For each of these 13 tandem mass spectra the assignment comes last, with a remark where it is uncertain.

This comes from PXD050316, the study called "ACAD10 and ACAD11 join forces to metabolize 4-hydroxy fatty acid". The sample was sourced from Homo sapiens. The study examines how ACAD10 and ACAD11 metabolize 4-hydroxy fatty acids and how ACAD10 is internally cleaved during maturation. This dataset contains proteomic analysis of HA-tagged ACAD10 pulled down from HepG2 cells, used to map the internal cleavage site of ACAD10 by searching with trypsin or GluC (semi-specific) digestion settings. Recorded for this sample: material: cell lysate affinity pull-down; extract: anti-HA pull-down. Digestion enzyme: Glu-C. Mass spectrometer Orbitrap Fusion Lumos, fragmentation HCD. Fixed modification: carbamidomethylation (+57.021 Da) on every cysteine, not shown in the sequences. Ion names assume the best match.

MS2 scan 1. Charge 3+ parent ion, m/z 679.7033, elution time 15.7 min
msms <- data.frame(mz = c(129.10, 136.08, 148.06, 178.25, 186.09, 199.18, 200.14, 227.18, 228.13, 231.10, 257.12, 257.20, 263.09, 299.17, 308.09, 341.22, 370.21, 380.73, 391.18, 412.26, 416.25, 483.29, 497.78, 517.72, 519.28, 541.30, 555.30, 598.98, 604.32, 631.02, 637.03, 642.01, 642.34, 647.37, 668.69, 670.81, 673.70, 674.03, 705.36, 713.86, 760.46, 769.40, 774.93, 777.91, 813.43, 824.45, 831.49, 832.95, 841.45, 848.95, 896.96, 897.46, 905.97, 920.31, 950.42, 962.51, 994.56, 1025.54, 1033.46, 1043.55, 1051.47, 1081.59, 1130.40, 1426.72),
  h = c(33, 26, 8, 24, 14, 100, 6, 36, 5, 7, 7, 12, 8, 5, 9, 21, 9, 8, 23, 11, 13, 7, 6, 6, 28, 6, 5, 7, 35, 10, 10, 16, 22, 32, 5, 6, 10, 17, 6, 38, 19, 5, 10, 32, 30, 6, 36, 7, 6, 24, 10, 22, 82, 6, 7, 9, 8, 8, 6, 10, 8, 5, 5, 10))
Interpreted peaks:
mz,ion
136.08,Imm-Y
148.06,y1+
186.09,int NA
199.18,a2+
200.14,int AK
227.18,b2+
228.13,int IN
257.12,int NAA
257.20,int KK
263.09,y2+
299.17,int INA
341.22,b3+
370.21,int INAA
380.73,y6++
391.18,y3+
412.26,b4+
416.25,y7++
483.29,b5+
497.78,y8++
519.28,y4+
541.30,y9++
604.32,y17+++
642.01,y18+++
642.34,y18+++ 13C
647.37,y5+
673.70,prec-H2O+++
674.03,prec-NH3+++
705.36,y13-NH3++
713.86,y13++
760.46,y6+
769.40,y14-NH3++
777.91,y14++
813.43,y15++
831.49,y7+
848.95,y16++
896.96,y17-H2O++
897.46,y17-NH3++
905.97,y17++
962.51,y18++
994.56,y8+
1025.54,b11-H2O+
1043.55,b11+
1081.59,y9+
1426.72,y13+
Rank 1: LINAAKGSSNSYAIKKKDE, 0.99
Elemental formula: C88H149N25O30; Monoisotopic mass: 2036.0902 Da; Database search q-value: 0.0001

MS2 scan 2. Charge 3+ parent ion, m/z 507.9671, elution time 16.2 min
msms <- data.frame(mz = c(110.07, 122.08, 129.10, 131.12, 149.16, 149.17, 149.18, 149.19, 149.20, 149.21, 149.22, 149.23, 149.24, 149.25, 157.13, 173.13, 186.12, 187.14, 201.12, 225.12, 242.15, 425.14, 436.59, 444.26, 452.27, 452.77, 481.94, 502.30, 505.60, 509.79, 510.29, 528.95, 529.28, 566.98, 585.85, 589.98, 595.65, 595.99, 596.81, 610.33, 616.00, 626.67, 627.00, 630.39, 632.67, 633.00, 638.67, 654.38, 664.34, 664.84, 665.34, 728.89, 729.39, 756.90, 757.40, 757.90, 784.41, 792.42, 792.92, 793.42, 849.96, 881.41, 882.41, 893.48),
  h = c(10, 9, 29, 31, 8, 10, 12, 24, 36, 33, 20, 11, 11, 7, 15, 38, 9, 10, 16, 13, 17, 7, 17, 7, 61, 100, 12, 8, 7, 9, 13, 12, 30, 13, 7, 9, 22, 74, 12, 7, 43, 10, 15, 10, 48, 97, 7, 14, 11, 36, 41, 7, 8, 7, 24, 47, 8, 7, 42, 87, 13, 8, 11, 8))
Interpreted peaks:
mz,ion
110.07,Imm-H
187.14,a2+
436.59,y11+++
502.30,y4+
585.85,y10++
630.39,y5+
654.38,y11++
Rank 1: TLHKNNALKVVRE, 0.90
Elemental formula: C66H116N22O19; Monoisotopic mass: 1520.8787 Da; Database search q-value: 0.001

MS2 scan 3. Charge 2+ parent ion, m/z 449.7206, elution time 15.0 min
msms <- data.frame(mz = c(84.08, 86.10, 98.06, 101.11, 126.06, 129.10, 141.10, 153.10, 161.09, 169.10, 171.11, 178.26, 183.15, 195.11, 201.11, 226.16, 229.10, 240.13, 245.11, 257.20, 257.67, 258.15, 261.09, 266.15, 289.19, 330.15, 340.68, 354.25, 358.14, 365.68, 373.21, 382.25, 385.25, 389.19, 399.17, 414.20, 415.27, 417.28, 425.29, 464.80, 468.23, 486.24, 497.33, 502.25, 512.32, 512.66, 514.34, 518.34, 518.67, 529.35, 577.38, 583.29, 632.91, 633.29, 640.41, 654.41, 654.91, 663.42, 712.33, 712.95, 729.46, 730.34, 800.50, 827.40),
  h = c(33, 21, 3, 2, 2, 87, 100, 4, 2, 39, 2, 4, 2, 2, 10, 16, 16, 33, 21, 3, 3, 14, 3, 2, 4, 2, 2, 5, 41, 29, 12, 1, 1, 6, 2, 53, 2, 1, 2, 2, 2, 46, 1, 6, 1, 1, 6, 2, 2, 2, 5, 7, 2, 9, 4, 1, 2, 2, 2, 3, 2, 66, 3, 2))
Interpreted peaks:
mz,ion
84.08,Imm-K-NH3
101.11,Imm-K
141.10,a2+
169.10,b2+
195.11,int PP
201.11,int PM-CO
226.16,int KP
229.10,int PM
240.13,int EK-H2O
245.11,y2+
258.15,int EK
261.09,int ME
266.15,b3+
358.14,int PME
365.68,y6++
373.21,y3+
389.19,int MEK
414.20,y7++
486.24,int PMEK
502.25,y4+
583.29,int PPMEK
633.29,y5+
712.33,y6-H2O+
730.34,y6+
827.40,y7+
Rank 1: APPMEKPE, 0.99
Elemental formula: C39H63N9O13S; Monoisotopic mass: 897.4266 Da; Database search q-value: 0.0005

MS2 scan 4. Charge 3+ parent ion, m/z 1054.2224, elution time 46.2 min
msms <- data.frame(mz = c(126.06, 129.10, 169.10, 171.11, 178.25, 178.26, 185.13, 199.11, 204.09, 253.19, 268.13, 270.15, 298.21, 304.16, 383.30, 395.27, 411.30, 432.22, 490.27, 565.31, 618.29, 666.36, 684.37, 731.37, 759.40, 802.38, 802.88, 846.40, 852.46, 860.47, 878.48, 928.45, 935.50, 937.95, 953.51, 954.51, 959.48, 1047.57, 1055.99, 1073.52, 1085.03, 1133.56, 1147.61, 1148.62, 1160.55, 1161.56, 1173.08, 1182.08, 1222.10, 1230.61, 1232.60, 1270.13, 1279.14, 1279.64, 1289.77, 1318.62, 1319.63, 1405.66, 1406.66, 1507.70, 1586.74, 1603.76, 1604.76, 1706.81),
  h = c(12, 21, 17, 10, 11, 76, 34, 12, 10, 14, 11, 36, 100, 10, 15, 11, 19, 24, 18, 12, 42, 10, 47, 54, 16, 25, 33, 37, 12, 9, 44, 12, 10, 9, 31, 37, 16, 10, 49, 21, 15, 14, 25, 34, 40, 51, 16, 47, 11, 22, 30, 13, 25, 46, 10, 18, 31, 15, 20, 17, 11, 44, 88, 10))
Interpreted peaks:
mz,ion
185.13,b2+
270.15,int TPA
298.21,b3+
304.16,y2+
383.30,a4+
395.27,int ALLP
411.30,b4+
432.22,y3+
490.27,int PPPPT
618.29,y5+
731.37,y6+
802.38,y15++
802.88,y15++ 13C
846.40,y7+
959.48,y8+
1073.52,y9+
1160.55,y10+
1161.56,y10+ 13C
1318.62,y12+
1405.66,y13+
1406.66,y13+ 13C
1586.74,y15-NH3+
1603.76,y15+
Rank 1: LALLPPPPPPPPTPATPTSSASNLDLGEQRE, 0.90
Elemental formula: C141H226N36O46; Monoisotopic mass: 3159.6452 Da; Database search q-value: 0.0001

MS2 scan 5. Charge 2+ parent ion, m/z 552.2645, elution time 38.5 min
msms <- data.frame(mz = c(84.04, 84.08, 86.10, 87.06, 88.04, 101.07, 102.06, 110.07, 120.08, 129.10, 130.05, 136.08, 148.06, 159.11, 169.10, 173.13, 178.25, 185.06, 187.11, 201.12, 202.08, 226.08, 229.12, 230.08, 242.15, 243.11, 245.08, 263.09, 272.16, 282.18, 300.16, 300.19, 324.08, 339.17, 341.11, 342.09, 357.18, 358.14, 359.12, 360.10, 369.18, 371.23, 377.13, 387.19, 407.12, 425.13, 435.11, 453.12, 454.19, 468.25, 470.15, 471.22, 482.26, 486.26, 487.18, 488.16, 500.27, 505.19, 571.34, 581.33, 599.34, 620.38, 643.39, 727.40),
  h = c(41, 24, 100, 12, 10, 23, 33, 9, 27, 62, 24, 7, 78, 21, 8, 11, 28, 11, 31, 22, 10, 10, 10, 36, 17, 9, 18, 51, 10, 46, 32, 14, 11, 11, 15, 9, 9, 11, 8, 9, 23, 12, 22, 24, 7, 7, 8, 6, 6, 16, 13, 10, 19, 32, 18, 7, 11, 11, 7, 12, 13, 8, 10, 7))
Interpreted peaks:
mz,ion
84.04,Imm-E-H2O
86.10,Imm-L/I
87.06,Imm-N
88.04,Imm-D
101.07,Imm-Q
102.06,Imm-E
130.05,y1-H2O+
148.06,y1+
159.11,a2+
169.10,b2-H2O+
173.13,int SL-CO
187.11,b2+
201.12,int SL
202.08,int ND-CO
229.12,int DL
230.08,int ND
242.15,int LQ
243.11,int QN
245.08,y2-H2O+
263.09,y2+
272.16,int SLA
282.18,b3-H2O+
300.16,int LAD
300.19,b3+
357.18,int DLQ
358.14,int QND
359.12,y3-H2O+
360.10,y3-NH3+
371.23,b4+
377.13,y3+
387.19,int SLAD
468.25,b5-H2O+
471.22,int DLQN
486.26,b5+
487.18,y4-H2O+
488.16,y4-NH3+
505.19,y4+
571.34,a6+
581.33,b6-H2O+
599.34,b6+
727.40,b7+
Rank 1: VSLADLQNDE, 0.99
Elemental formula: C45H74N12O20; Monoisotopic mass: 1102.5142 Da; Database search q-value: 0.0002

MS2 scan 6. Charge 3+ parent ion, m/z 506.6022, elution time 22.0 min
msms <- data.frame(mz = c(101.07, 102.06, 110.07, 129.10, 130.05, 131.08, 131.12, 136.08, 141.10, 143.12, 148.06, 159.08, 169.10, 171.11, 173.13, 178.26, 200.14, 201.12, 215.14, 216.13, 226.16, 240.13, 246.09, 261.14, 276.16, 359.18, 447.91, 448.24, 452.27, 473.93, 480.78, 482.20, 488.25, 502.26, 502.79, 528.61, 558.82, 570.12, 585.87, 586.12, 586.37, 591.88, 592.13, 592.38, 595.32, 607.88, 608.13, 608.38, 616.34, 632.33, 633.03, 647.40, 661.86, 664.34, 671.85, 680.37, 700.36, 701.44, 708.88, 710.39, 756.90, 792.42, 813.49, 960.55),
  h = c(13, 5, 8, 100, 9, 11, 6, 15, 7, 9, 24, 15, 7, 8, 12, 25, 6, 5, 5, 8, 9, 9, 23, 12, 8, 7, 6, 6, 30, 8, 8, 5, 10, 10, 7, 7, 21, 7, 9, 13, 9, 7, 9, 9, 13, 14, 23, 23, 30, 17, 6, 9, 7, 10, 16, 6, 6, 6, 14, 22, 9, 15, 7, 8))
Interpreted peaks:
mz,ion
101.07,Imm-Q
102.06,Imm-E
130.05,y1-H2O+
131.08,a2+
148.06,y1+
159.08,b2+
276.16,y2+
480.78,y8++
558.82,y10++
616.34,y11++
671.85,y12-NH3++
680.37,y12++
700.36,y13-NH3++
708.88,y13++
960.55,y8+
Rank 1: TGQDGVQIRSLSKE, 0.99
Elemental formula: C62H108N20O24; Monoisotopic mass: 1516.7845 Da; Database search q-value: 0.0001

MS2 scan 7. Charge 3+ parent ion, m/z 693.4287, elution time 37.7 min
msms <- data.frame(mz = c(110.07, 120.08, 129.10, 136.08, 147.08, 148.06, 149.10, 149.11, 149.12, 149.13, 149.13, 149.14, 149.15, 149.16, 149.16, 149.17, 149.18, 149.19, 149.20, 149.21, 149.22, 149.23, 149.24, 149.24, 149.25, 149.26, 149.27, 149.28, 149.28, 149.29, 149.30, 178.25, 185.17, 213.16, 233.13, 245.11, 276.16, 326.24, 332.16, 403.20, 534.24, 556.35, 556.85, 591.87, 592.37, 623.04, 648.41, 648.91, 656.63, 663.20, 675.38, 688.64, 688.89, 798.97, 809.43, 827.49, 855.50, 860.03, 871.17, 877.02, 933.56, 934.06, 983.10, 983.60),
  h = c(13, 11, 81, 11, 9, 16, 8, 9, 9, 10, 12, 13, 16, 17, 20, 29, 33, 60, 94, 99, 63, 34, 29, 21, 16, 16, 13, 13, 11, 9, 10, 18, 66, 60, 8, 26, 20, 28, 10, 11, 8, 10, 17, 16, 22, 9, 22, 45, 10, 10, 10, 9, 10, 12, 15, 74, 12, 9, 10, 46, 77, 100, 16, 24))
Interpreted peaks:
mz,ion
148.06,y1+
185.17,a2+
213.16,b2+
276.16,y2+
326.24,b3+
798.97,y14++
827.49,y15++
877.02,y16++
933.56,y17++
934.06,y17++ 13C
983.10,y18++
983.60,y18++ 13C
Rank 1: IVLVGGSTRIPKIQQLVKE, 0.90
Elemental formula: C94H168N26O26; Monoisotopic mass: 2077.2623 Da; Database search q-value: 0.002

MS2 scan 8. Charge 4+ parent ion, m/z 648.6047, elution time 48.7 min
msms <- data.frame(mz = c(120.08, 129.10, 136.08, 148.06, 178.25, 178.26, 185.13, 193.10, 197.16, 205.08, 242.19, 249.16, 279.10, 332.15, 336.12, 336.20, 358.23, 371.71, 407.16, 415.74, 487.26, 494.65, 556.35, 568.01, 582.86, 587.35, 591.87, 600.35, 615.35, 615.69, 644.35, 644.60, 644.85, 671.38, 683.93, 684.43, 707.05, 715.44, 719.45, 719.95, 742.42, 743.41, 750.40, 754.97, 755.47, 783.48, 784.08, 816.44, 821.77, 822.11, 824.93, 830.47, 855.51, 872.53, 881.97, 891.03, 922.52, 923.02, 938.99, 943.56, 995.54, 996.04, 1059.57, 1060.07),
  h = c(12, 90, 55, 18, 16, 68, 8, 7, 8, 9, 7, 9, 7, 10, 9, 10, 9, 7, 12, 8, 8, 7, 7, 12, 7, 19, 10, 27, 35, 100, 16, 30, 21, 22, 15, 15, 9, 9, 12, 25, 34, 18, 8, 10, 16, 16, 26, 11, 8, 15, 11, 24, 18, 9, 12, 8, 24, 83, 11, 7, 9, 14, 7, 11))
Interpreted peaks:
mz,ion
136.08,Imm-Y
148.06,y1+
242.19,b2+
358.23,y6++
415.74,y7++
587.35,y5+
644.35,prec-NH3++++
644.60,prec-NH3++++ 13C
644.85,prec-NH3++++ 13C2
715.44,y6+
750.40,y19+++
784.08,y20+++
816.44,y14-NH3++
821.77,y21+++
822.11,y21+++ 13C
824.93,b14++
830.47,y7+
881.97,y15++
938.99,b16++
943.56,y8+
995.54,y17++
996.04,y17++ 13C
1059.57,y18++
1060.07,y18++ 13C
Rank 1: KLTMQNLNDRLASYLDKVRALE, 0.65; KITMQNLNDRLASYLDKVRALE, 0.35
Mass alone cannot separate the I and L versions.

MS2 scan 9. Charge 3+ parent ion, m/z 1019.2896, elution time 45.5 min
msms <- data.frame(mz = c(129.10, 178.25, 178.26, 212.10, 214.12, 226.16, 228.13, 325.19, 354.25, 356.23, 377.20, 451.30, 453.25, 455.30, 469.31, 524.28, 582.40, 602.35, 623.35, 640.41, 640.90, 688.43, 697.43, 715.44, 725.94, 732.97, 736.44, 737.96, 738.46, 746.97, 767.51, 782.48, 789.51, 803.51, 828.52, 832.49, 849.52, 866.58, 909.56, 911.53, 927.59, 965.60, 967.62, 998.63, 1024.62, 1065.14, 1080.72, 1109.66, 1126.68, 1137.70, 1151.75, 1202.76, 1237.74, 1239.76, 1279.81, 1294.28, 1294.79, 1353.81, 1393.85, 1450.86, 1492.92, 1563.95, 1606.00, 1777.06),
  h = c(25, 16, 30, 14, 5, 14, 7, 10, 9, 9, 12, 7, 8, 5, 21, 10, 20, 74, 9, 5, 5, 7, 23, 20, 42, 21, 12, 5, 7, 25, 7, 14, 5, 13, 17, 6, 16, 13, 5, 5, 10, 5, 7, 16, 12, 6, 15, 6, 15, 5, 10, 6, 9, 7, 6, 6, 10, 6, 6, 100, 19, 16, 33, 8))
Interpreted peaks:
mz,ion
212.10,int PN
214.12,int GGV
226.16,b4-H2O++
228.13,b2+
325.19,int LPN
354.25,int PKK
356.23,b3+
377.20,y3+
451.30,b4-H2O+
453.25,int PNIQ
455.30,int PKKT
469.31,b4+
524.28,int PNIQA
582.40,b5+
602.35,y5+
623.35,int PNIQAV
640.41,b12++
688.43,b14-H2O++
697.43,b14++
715.44,y6+
725.94,y13++
737.96,b15-H2O++
738.46,b15-NH3++
746.97,b15++
767.51,b7+
782.48,y14++
803.51,b16++
828.52,y7+
866.58,b8+
927.59,y8+
965.60,b19++
967.62,b9+
998.63,y9+
1065.14,b21++
1080.72,b10+
1109.66,y10-NH3+
1126.68,y10+
1151.75,b11+
1237.74,y24++
1239.76,y11+
1279.81,b12+
1294.28,y25++
1294.79,y25++ 13C
1353.81,y12+
1393.85,b14+
1450.86,y13+
1492.92,b15+
1563.95,y14+
1606.00,b16+
1777.06,y17+
Rank 1: LNKLLGKVTIAQGGVLPNIQAVLLPKKTE, 0.99
Elemental formula: C140H247N37O38; Monoisotopic mass: 3054.8533 Da; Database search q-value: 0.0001

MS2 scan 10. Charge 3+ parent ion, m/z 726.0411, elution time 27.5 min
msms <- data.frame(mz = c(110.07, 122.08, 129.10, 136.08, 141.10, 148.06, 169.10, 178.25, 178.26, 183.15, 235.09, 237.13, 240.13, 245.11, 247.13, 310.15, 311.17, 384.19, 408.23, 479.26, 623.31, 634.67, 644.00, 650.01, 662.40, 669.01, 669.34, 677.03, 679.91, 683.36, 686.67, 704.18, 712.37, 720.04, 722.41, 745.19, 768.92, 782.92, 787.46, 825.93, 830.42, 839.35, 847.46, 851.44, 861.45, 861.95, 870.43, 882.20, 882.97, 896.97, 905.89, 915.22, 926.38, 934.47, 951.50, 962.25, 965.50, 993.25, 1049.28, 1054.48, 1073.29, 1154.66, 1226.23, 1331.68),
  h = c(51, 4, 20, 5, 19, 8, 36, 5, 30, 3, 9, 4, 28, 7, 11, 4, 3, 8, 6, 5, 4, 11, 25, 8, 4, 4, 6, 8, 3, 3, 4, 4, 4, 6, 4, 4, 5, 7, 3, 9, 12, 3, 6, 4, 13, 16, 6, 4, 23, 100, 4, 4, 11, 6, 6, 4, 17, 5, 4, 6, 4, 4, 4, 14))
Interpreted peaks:
mz,ion
110.07,Imm-H
148.06,y1+
247.13,y2+
384.19,y3+
650.01,y18+++
712.37,b13++
720.04,prec-H2O+++
768.92,b14++
825.93,b15++
861.45,b16++
861.95,b16++ 13C
896.97,b17++
965.50,b18++
Rank 1: IDNAPEERARGITINAAHVE, 0.90
Elemental formula: C91H150N30O32; Monoisotopic mass: 2175.1032 Da; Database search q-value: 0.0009

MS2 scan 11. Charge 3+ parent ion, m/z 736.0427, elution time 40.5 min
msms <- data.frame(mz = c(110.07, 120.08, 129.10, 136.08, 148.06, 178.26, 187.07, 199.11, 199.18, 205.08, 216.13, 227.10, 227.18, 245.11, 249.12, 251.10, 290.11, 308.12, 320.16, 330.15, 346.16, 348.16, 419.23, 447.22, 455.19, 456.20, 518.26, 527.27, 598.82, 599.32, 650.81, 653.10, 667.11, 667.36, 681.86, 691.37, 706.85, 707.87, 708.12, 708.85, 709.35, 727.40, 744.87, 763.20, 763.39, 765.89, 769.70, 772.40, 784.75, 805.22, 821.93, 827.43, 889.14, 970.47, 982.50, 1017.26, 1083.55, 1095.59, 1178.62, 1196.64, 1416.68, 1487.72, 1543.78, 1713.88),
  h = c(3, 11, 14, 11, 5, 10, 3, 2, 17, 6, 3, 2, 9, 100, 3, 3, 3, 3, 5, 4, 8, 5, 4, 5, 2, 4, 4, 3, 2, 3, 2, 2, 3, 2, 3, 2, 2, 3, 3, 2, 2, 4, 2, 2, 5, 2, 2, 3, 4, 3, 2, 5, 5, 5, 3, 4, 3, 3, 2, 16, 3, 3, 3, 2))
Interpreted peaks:
mz,ion
120.08,Imm-F
136.08,Imm-Y
148.06,y1+
199.11,int TP
199.18,a2+
227.10,y2-H2O+
227.18,b2+
245.11,y2+
249.12,int FT
251.10,int SY
320.16,int AFT
330.15,int PSY-H2O
346.16,y3+
348.16,int PSY
419.23,int VAFT
447.22,int PSYV
518.26,int PSYVA
598.82,b11++
599.32,b11++ 13C
681.86,b13-H2O++
763.39,b14-H2O++
772.40,b14++
821.93,b15++
982.50,b9+
1095.59,b10+
1178.62,b11-H2O+
1196.64,b11+
1543.78,b14+
1713.88,b16+
Rank 1: IIANDQGNRITPSYVAFTPE, 0.99
Elemental formula: C98H152N26O32; Monoisotopic mass: 2205.1066 Da; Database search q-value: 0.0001

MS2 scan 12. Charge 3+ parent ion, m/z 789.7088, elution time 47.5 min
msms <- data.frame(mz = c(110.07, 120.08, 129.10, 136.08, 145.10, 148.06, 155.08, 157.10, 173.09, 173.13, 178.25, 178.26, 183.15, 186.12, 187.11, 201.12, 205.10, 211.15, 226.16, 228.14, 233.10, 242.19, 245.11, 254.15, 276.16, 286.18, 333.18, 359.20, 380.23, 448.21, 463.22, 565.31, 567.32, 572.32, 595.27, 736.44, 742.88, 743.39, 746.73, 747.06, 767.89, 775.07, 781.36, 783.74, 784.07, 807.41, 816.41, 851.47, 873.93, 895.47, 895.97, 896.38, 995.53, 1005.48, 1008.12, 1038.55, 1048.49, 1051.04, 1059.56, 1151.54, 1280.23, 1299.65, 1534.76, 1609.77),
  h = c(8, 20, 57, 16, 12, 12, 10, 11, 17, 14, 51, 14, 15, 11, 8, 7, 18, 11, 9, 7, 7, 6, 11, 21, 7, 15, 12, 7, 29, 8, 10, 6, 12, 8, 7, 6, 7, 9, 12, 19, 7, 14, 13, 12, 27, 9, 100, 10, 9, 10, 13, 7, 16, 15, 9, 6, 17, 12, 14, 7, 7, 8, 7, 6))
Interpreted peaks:
mz,ion
120.08,Imm-F
145.10,a2+
148.06,y1+
155.08,b2-H2O+
173.09,b2+
254.15,b3-H2O+
276.16,y2+
333.18,y3+
359.20,b4+
448.21,y4+
595.27,y5+
767.89,y14++
781.36,y6+
807.41,y15-H2O++
816.41,y15++
873.93,y16++
896.38,y7+
1048.49,y19++
1151.54,y10+
1534.76,y14+
Rank 1: ATVSFDDPPSAKAAIDWFDGKE, 0.99
Elemental formula: C107H155N25O36; Monoisotopic mass: 2366.1067 Da; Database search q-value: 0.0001

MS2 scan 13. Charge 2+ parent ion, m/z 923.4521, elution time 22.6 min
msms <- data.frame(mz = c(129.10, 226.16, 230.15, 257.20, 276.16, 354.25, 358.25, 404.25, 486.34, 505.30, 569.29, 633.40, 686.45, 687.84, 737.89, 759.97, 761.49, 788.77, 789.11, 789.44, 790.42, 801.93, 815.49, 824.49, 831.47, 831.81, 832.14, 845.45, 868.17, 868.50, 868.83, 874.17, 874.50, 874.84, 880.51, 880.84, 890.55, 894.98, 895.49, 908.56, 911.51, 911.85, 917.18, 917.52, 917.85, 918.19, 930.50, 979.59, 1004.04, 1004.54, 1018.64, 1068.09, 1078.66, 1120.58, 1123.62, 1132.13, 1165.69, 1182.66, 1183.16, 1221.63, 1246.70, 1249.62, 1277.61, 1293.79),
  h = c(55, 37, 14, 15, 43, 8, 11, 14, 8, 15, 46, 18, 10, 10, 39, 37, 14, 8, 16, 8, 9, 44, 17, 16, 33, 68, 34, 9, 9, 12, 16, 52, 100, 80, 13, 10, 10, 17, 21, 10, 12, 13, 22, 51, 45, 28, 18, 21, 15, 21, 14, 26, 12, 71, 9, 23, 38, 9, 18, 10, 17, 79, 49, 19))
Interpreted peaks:
mz,ion
569.29,y5+
687.84,b13++
1249.62,a12+
1277.61,b12+
Rank 1: TGAKVERADGYEPPVQE, 0.60